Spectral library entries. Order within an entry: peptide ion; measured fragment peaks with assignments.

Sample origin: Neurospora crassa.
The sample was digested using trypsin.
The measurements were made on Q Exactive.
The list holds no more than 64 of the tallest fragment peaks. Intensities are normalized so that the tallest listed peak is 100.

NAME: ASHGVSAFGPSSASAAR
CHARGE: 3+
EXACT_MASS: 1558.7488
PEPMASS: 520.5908
101.072=15.8
102.056=14.2
104.053=28.8
110.072=81.3 imm. H
115.087=14.8
120.081=96.4 imm. F
127.087=25.4
129.103=100.0
130.066=7.2
130.087=19.0
133.043=19.1
136.076=21.5
141.103=47.3
147.113=31.7
155.082=23.9
155.118=14.1
157.097=13.6
158.093=19.3 y1-NH3
159.077=13.0 b2
159.092=21.2
169.097=22.9
173.093=13.4
175.120=53.0 y1
183.113=20.9
185.092=12.8
195.088=7.4
200.140=82.4
204.135=13.4
226.118=14.2
228.135=21.8
231.113=18.9
244.166=7.2
249.124=25.6
300.173=7.4
315.167=12.2 int. GVSA
326.154=23.0
340.150=7.8
349.171=7.7
353.157=14.6 b4
390.149=7.5
404.226=29.2 y4
452.225=16.5 b5
473.247=16.2
475.264=39.4 y5
484.764=24.6
493.216=12.1
507.267=20.2
562.295=55.1 y6
563.271=16.6
588.341=17.3
592.286=7.8 b7-H2O
610.295=19.5 b7
613.305=7.3
634.304=28.6
649.327=57.5 y7
658.328=29.7
746.382=22.4 y8
765.345=18.9
769.358=15.7
786.384=29.9
803.397=14.0 y9
810.369=16.4
811.378=61.4
871.464=57.9
//
Probability correct: 99%

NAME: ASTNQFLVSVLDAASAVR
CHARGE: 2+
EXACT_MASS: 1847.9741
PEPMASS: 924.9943
101.072=4.8 imm. Q
120.081=10.5 imm. F
129.103=9.0
132.077=3.5
136.076=7.3
159.077=5.6 b2
159.092=7.0
171.077=3.7
175.119=22.6 y1
184.074=21.7
185.165=3.8 int. LV-CO
198.087=5.0 int. TN-H2O
213.160=4.7 int. LV
216.098=10.9 int. TN
226.083=5.7
233.126=3.9
233.165=4.0 int. FL-CO
242.114=6.9 b3-H2O
243.109=18.2 int. NQ
244.165=4.2
257.161=4.4 y2-NH3
261.161=4.5 int. FL
270.183=3.4
274.189=4.5 y2
276.134=3.9 int. QF
285.120=3.6
326.145=5.2 int. TNQ-H2O
327.128=5.4
344.158=11.3 int. TNQ
345.225=5.2 y3
356.161=4.7 b4-H2O
372.195=3.6
373.147=5.3
374.168=6.4 b4
389.221=3.4 int. QFL
390.178=12.4 int. NQF
391.193=5.3
396.151=4.9
432.256=9.7 y4
446.205=3.3
467.191=3.4
485.199=12.1 b5-NH3
502.224=7.5 b5
503.301=6.0
526.192=3.5
543.219=6.6
574.332=62.9 y6
587.250=3.7
597.231=3.6
604.272=5.4
614.259=3.6
632.268=6.4 b6-NH3
649.299=5.2 b6
656.310=3.5
689.359=21.0 y7
717.358=4.2
745.352=4.2 b7-NH3
802.444=32.9 y8
901.512=22.6 y9
988.544=100.0 y10
1069.599=3.4 y11-H2O
1087.612=62.7 y11
1200.697=44.7 y12
1347.764=24.2 y13
//
Probability correct: 99%

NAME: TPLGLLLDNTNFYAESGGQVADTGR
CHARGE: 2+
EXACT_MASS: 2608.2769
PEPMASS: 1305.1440
115.087=4.0
136.076=5.1 imm. Y
158.093=11.7 y1-NH3
159.092=4.7
171.113=39.1 a2
175.119=19.8 y1
183.150=25.5 int. PL-CO
199.108=17.2 b2
199.180=4.2 int. LL-CO
211.144=19.9 int. PL
227.176=5.4 int. LL
232.140=14.5 y2
239.175=12.8
250.156=5.9
268.166=43.4 int. PLG
284.198=33.5 a3
285.194=11.3
289.162=4.3
294.181=19.7 b3-H2O
312.191=13.4 b3
325.186=3.9
333.188=100.0 y3
341.218=5.2 a4
351.202=12.4 b4-H2O
353.256=39.0
369.214=60.6 b4
381.250=55.0 int. PLGL
397.279=4.0 int. LGLL
410.274=16.8
437.275=11.4
448.217=27.8 y4
454.303=36.4 a5
464.287=46.7 b5-H2O
466.338=15.3
482.301=45.0 b5
483.298=6.8
494.335=30.8 int. PLGLL
519.253=36.4 y5
550.359=16.8
567.385=20.3 a6
577.372=42.3 b6-H2O
595.385=22.6 b6
607.415=12.2 int. PLGLLL
618.324=22.3 y6
680.465=4.6
690.453=10.8 b7-H2O
722.445=4.4
803.401=5.1 y8
823.483=11.7 b8
860.423=28.8 y9
947.454=48.1 y10
980.419=3.9
1076.489=25.4 y11
1137.604=4.9
1147.532=38.6 y12
1310.607=28.1 y13
1311.570=14.1
1393.699=3.9
1457.631=15.5
1571.674=18.4
1572.716=5.5
1672.716=5.0
1786.761=13.5
1901.769=11.4
//
Probability correct: 99%

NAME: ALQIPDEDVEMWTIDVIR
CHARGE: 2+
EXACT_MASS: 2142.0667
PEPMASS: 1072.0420
101.072=92.2 imm. Q
110.072=4.2
120.081=8.8
129.066=6.4
129.102=4.5
136.076=5.3
157.134=39.6 a2
159.092=3.3 imm. W
167.082=2.5
169.134=2.1
175.119=14.1 y1
184.073=4.0
185.093=4.9 int. PD-CO
185.129=51.6 b2
196.145=5.7
197.129=9.6
201.123=2.7 int. VE-CO
202.155=6.6
211.145=1.2 int. IP
212.104=2.5
213.087=10.8 int. PD
214.155=15.9 int. LQ-CO
225.124=2.1
229.119=2.1 int. VE
242.150=13.7 int. LQ
245.076=1.2 int. DE
246.156=1.2
270.145=4.4
271.177=1.1 y2-NH3
283.141=1.8
285.192=6.6 a3
288.204=3.5 y2
295.177=2.3 b3-H2O
313.187=100.0 b3
342.130=7.5 int. PDE
360.104=2.7 int. DED
381.251=1.9
383.229=3.0
387.272=19.8 y3
398.277=2.9 a4
426.271=6.3 b4
432.236=2.5
439.145=2.3
457.157=19.9 int. PDED
502.300=7.9 y4
528.232=4.9
556.225=5.4 int. PDEDV
571.286=3.4
615.385=3.7 y5
628.354=2.8
685.263=5.1
716.433=12.7 y6
816.307=2.7
902.511=12.5 y7
974.388=2.6
1033.555=12.5 y8
1141.555=1.2
1162.597=12.5 y9
1200.551=2.8
1261.666=9.2 y10
1376.688=4.9 y11
1505.720=4.4
1620.740=2.3
1717.815=24.9 y14
//
Probability correct: 99%

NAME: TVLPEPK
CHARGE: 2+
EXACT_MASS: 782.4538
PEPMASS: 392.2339
101.071=12.1
102.056=8.2 imm. E
104.053=1.4
110.072=24.9
112.087=5.1
115.087=4.3
116.071=2.1
120.081=40.9
127.086=4.5
128.107=6.9
129.103=40.0 y1-H2O
130.087=9.0 y1-NH3
136.076=10.9
143.118=5.7
147.113=20.2 y1
149.024=18.5
155.082=4.1
155.118=2.2
158.093=5.5
169.134=5.1
173.129=100.0 a2
175.119=31.4
177.103=26.5
183.113=1.4 b2-H2O
183.149=7.2
185.165=1.4
187.145=1.5
191.119=1.5
197.129=2.3
199.109=2.4
201.124=27.1 b2
205.098=5.3
211.144=7.9
215.140=10.3
217.136=5.0
219.149=2.2
226.156=9.4 y2-H2O
227.103=7.9
240.135=1.8
243.135=4.5
244.166=73.7 y2
261.637=5.4
262.670=6.1
271.182=24.9
278.153=1.5
306.159=4.2
335.703=1.5
340.186=5.2 int. LPE
355.198=10.0 y3-H2O
383.188=4.2
385.255=3.9
425.212=9.1
434.239=1.4
435.198=1.6
470.262=18.1 y4
484.327=7.6
522.267=6.1
524.330=6.5
541.355=7.2
562.266=2.2
565.337=1.5 y5-H2O
579.288=19.5
583.349=14.4 y5
584.344=2.3
//
Probability correct: 95%

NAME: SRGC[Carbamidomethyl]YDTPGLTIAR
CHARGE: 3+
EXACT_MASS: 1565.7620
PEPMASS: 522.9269
110.072=23.2
116.071=2.0
119.050=10.5
120.081=9.9
129.103=11.2
136.076=100.0 imm. Y
143.118=5.0 int. GL-CO
147.045=6.8
147.113=1.8
148.076=3.4
155.081=11.7 int. PG
158.092=3.6 y1-NH3
166.062=5.3
171.077=2.2
171.113=4.6 int. GL
175.119=24.6 y1
185.165=4.6
187.144=3.7
193.097=1.9
207.124=3.6
213.159=3.1
218.060=2.2 int. GC[Carbamidomethyl]
221.092=4.9
227.114=4.7 b2-NH3
228.099=2.2
229.129=3.8 y2-NH3
235.120=12.9
244.142=1.6 b2
244.163=6.6
246.157=4.2 y2
251.150=4.3
270.182=2.2
298.634=5.4
304.163=3.9
351.203=4.1
359.240=5.7 y3
364.227=9.1 y7++
433.197=3.9 a4
460.288=21.2 y4
461.194=7.6 b4
474.267=9.4
529.772=8.4
534.764=7.7
535.266=9.0
541.345=12.4
573.372=5.2 y5
596.263=6.5 b11-NH3++
624.256=5.8 b5
630.392=28.9 y6
644.377=6.4
667.295=4.6
678.400=4.4
727.448=23.4 y7
739.283=30.9 b6
796.312=4.2
812.330=3.2 a7
822.310=3.6
834.494=5.5
840.323=5.9 b7
864.453=6.0
921.480=23.0
923.475=4.8
1058.544=7.2
1059.533=4.1
//
Probability correct: 99%